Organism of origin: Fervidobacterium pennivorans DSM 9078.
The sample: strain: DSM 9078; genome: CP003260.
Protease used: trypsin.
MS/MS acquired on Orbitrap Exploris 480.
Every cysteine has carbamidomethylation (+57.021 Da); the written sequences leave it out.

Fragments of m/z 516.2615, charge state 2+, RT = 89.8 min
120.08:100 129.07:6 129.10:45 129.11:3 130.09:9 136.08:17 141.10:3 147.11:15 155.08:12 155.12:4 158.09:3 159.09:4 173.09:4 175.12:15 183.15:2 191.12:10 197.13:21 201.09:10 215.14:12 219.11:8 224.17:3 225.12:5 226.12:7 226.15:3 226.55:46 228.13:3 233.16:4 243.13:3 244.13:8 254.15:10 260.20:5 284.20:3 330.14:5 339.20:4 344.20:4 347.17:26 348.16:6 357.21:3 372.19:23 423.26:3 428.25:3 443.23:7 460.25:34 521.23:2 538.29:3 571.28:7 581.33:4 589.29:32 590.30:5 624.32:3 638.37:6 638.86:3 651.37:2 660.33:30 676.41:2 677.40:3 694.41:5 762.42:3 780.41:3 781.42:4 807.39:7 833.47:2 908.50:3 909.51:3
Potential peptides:
- [-17.0265]-QIFAELGDR (confident, 99%)
Precursor mass error: +0.1 ppm
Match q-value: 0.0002
Protein: Large ribosomal subunit protein bL17 (rplQ, H9UD68)
Residues: 75-83
Explained peaks: 175.12 = y1, 347.17 = y3, 460.25 = y4, 589.29 = y5, 660.33 = y6, 807.39 = y7, 225.12 = b2, 372.19 = b3, 443.23 = b4, 158.09 = y1-NH3, 330.14 = y3-NH3, 571.28 = y5-H2O, 197.13 = a2, 344.20 = a3, 173.09 = int AE-CO, 191.12 = int FA-CO, 201.09 = int AE, 215.14 = int EL-CO, 219.11 = int FA, 243.13 = int EL, 120.08 = imm(F), 129.11 = imm(R)